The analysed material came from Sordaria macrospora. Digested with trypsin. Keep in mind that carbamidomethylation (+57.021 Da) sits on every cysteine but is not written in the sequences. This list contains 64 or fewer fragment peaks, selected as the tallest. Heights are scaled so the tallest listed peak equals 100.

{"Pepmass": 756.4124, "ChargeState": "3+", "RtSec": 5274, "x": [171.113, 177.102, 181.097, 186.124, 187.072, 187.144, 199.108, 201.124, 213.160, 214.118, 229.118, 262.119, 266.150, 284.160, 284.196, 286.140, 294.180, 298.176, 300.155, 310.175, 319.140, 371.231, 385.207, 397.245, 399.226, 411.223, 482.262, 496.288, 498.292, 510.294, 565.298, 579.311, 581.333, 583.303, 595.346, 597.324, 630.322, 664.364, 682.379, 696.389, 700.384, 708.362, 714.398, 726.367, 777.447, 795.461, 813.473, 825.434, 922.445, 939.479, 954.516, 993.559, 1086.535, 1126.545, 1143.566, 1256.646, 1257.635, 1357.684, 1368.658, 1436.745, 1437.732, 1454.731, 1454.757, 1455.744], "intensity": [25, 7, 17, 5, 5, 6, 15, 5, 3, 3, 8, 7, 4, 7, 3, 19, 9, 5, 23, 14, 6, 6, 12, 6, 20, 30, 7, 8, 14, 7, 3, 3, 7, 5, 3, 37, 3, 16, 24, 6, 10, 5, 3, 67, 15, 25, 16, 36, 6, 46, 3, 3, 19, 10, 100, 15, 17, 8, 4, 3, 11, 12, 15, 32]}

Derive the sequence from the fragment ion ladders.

The precursor ion at m/z 756.4124 carries charge 3+, so its neutral mass is 2266.215 Da.

y ladder as read from the C-terminus, with water plus a proton (19.018) as the base:
y2 310.175: +291.157 = a gap consistent with K + Y
y3 411.223: +101.048 = T
y4 510.294: +99.071 = V
y5 597.324: +87.030 = S
y6 726.367: +129.043 = E
y7 825.434: +99.067 = V
y8 939.479: +114.045 = N
y9 1086.535: +147.056 = F
y10 1143.566: +57.031 = G
y11 1256.646: +113.080 = L/I
y12 1357.684: +101.038 = T
The last y ion falls 909.54 short of MH+, which corresponds to a stretch that the mass alone does not identify

b series from the N-terminal end, starting value H+ (1.007):
b2 171.113: +170.106 = a gap consistent with A + V, or G + L/I
b3 300.155: +129.042 = E
b4 399.226: +99.071 = V
b5 498.292: +99.066 = V
b7 700.384: +202.092 = a gap consistent with A + M, or T + T
b8 813.473: +113.089 = L/I

Between the cleavages of b 813.473 and y 1357.684, by the precursor mass: 97.07 = P

From these steps alone: [170.106]EVV[202.092]LPTLGFNVESVT[291.157]. L stands for leucine or isoleucine, which have the same mass.

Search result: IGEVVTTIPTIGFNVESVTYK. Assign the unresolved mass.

IG weighs 170.106, for the gap of 170.106.
TT weighs 202.095, for the gap of 202.092.
YK weighs 291.158, for the gap of 291.157.
Whole peptide: calculated 2266.210 Da, measured 2266.215.

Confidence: high
Identified fragments: b2 = 171.113 | int. PT-18 = 181.097 | int. NV-28 = 186.124 | int. GE = 187.072 | int. PT = 199.108 | int. VT = 201.124 | int. NV = 214.118 | int. EV = 229.118 | int. FN = 262.119 | int. GEV = 286.140 | b3 = 300.155 | y2 = 310.175 | int. GFN = 319.140 | a4 = 371.231 | int. GEVV = 385.207 | b4 = 399.226 | y3 = 411.223 | b5 = 498.292 | y4 = 510.294 | y5-18 = 579.311 | b6-18 = 581.333 | y5 = 597.324 | int. PTIGFN = 630.322 | b7-18 = 682.379 | b7 = 700.384 | y6-18 = 708.362 | y6 = 726.367 | b8-18 = 795.461 | b8 = 813.473 | y7 = 825.434 | y8-17 = 922.445 | y8 = 939.479 | b10-18 = 993.559 | y9 = 1086.535 | y10-17 = 1126.545 | y10 = 1143.566 | y11 = 1256.646 | y12 = 1357.684 | y13-18 = 1436.745 | y13-17 = 1437.732 | y13 = 1454.757